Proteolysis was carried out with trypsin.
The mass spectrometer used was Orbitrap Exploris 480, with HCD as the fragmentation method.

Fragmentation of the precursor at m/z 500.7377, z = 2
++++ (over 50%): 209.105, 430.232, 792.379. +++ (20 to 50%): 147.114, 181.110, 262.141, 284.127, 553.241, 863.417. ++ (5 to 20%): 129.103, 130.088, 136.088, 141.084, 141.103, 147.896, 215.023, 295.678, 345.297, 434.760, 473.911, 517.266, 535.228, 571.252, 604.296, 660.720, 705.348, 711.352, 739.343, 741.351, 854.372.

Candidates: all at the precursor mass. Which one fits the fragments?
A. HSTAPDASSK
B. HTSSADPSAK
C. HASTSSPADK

The answer is C.

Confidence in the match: almost certain, 99%
Peaks accounted for: y1-H2O (129.103), y1-NH3 (130.088), y1 (147.114), a2 (181.110), b2 (209.105), y2 (262.141), internal-PAD (284.127), y4 (430.232), y5 (517.266), b6-H2O (553.241), b6 (571.252), y6 (604.296), y7 (705.348), a8 (711.352), b8 (739.343), y8 (792.379), b9 (854.372), y9 (863.417)